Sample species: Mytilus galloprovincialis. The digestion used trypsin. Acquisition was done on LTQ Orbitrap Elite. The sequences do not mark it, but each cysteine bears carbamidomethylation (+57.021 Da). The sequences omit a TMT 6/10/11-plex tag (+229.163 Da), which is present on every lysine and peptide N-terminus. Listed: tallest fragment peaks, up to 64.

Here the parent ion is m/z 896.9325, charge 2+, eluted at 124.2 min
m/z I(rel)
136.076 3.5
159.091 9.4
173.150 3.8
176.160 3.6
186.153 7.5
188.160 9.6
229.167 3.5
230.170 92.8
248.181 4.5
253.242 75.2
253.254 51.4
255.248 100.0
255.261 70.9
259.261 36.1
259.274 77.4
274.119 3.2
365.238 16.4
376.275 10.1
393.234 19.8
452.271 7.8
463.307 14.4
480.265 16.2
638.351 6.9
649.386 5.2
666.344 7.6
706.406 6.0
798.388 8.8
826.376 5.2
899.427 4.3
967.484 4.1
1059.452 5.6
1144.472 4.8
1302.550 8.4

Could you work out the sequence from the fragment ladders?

Precursor m/z 896.9325 at 2+ works out to 1791.850 Da neutral mass.

y series, read from the C-terminus, beginning at water plus a proton (19.018):
y1 376.275: +357.257 = K(+229.16)
y2 463.307: +87.032 = S
y3 649.386: +186.079 = W
y4 706.406: +57.020 = G
y6 967.484: +261.078 = maybe C(+57.02) + T, or M(+15.99) + N; order not shown
Intact peptide (MH+) less the final y ion: 825.37 = an unread stretch

The b ladder begins at 1.007 (a proton) and is read from the N-terminus:
b1 393.234: +392.227 = Y with the terminal +229.16
b2 480.265: +87.031 = S
b3 666.344: +186.079 = W
b4 826.376: +160.032 = C(+57.02)
b 1144.472: +318.096 = an unread stretch
Delta (MH+ - H2O - last b): 630.38 = an unread stretch

Together the steps give YSWC{261.078}GWSK, with each open stretch written as its mass.

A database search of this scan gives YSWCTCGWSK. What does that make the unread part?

Gap 261.078 -> TC(+57.02) (261.078)
Total: 1791.848 Da calculated, 1791.850 Da from the precursor.

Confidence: 99%
Assignments: 376.28 [y1], 463.31 [y2], 649.39 [y3], 706.41 [y4], 967.48 [y6], 393.23 [b1], 480.27 [b2], 666.34 [b3], 826.38 [b4], 1144.47 [b7], 365.24 [a1], 452.27 [a2], 638.35 [a3], 136.08 [Imm-Y], 159.09 [Imm-W], 230.17 [whole tag]